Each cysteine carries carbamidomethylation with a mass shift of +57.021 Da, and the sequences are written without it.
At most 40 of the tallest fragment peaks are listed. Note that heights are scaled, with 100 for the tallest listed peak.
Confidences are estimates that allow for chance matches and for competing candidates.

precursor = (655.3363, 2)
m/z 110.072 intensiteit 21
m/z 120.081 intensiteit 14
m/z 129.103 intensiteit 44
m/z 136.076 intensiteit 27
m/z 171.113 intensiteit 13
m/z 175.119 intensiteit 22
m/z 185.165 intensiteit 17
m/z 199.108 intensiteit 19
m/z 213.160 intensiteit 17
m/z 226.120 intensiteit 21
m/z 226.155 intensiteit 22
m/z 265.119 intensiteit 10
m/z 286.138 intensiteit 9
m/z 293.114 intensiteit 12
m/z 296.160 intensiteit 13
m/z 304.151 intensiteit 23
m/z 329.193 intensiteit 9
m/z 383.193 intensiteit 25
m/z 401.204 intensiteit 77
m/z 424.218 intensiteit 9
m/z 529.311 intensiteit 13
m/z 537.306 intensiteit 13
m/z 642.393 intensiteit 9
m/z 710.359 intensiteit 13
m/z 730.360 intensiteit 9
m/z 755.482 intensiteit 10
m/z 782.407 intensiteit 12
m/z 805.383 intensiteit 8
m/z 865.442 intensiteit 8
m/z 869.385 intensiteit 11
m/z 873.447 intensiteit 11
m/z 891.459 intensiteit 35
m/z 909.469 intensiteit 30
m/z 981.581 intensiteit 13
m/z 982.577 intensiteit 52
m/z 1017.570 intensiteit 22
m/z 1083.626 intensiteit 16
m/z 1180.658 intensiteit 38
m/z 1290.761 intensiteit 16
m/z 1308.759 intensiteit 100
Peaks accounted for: 304.15 -> y3; 401.20 -> y4; 537.31 -> b5; 909.47 -> b9; 286.14 -> y3-H2O; 383.19 -> y4-H2O; 891.46 -> b9-H2O; 296.16 -> internal PTP; 424.22 -> internal PTPQ
Sequences that fit:
  LPTPQPSSTPPTS | 90%
Theoretical neutral mass: 1308.6561 Da
Error: +1.5 ppm
Intensity explained: 27%
Backbone bonds with an ion: 3 of 12
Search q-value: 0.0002
Source protein: Coenzyme A biosynthesis bifunctional protein CoaBC (coaBC, A0ABY3ZCN5)
Protein positions: 437-449
Species: Streptomyces rimosus
Neutral mass: 1308.658 Da
Order taken from the database: L1-Q5, P6-T9, P11-S13

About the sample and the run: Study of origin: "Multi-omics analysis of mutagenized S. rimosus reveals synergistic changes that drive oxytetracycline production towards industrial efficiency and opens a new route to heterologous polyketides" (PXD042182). Sample species: Streptomyces rimosus subsp. rimosus. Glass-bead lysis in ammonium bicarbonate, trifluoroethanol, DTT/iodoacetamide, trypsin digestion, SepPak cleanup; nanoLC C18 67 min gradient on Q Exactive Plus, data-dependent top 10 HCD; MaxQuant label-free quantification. The enzyme used for digestion was trypsin. Where isotope peaks gave a fragment's charge, it was converted to its singly charged m/z.